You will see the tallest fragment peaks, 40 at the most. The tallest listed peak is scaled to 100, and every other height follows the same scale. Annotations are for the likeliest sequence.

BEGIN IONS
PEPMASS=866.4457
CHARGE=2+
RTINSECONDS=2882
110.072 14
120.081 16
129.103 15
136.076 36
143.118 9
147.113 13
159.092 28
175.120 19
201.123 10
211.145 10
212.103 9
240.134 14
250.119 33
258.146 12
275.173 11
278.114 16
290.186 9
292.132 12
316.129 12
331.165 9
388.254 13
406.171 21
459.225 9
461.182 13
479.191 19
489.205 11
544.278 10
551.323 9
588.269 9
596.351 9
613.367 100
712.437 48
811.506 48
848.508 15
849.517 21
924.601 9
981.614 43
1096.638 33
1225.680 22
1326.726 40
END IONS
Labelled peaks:
y1	175.120
y5	613.367
y6	712.437
y7	811.506
y9	981.614
y10	1096.638
y11	1225.680
y12	1326.726
b2	278.114
b3	406.171
b4-H2O	489.205
a2	250.119
int(YQ)	292.132
Imm-Y	136.076
Match: NYQTEDGLVVPEVLR
Probability correct: 99%
Modified residues: none
Monoisotopic mass: 1730.8839 Da
Specificity: one end was not made by the enzyme
Order taken from the database: N1-Y2, G7-L8, P11-L14

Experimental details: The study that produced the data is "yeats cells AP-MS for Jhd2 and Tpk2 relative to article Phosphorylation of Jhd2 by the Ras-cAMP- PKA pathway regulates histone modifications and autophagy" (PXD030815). Source organism: Saccharomyces cerevisiae. Conditions of this sample: material: affinity-purified protein complexes from cell lysate; medium: YPD rich medium; time: grown to OD600 1.0; extract: anti-FLAG or IgG bead affinity purification, on-bead trypsin digest. Proteins were subjected to digestion with trypsin. Acquired on Q Exactive HF with HCD.